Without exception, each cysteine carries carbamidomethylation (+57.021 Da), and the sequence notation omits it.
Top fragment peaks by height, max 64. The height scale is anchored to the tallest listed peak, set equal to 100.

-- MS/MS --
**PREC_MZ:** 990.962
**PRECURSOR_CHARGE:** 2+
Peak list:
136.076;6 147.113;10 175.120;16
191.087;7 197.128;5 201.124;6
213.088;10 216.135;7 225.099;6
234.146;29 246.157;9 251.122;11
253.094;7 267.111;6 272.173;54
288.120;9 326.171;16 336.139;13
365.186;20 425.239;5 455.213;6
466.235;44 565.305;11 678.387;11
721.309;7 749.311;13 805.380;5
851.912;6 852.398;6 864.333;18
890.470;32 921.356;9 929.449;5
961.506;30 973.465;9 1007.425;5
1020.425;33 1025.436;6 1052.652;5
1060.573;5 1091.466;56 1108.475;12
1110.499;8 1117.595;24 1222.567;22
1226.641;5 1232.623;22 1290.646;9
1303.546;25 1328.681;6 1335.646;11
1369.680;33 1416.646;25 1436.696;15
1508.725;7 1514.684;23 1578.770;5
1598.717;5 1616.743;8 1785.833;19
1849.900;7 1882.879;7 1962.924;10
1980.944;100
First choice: MFGFEHDGVAPDLVTMSK - high
Formula: C88H133N21O27S2
Monoisotopic mass: 1979.9121 Da
Bonds covered: 15 of 17
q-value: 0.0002
From protein: L-Lysine-8-amino-7-oxononanoate aminotransferase (bioK, A0ABY3ZE00)
Location: 276-293
Measured neutral mass: 1979.909 Da
Peaks accounted for: y_1 147.113; internal-VT 201.124; internal-PD 213.088; y_2-H2O 216.135; internal-HD-CO 225.099; y_2 234.146; a_2 251.122; internal-HD 253.094; internal-EH 267.111; internal-PDL 326.171; b_3 336.139; y_3 365.186; internal-PDLV 425.239; y_4 466.235; y_5 565.305; y_6 678.387; b_6 749.311; y_16²⁺ 851.912; b_7 864.333; y_8 890.470; b_8 921.356; y_9 961.506; b_9 1020.425; y_10 1060.573; b_10 1091.466; y_11 1117.595; y_12 1232.623; b_12 1303.546; y_13 1369.680; b_15 1616.743; y_17 1849.900

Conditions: Organism(s): Streptomyces rimosus subsp. rimosus. Experimental condition: material: cells. Digestion: trypsin. MS/MS acquired on Q Exactive HF. These are deconvoluted peaks, so an ion of higher charge, the precursor included, can appear at its 1+ m/z.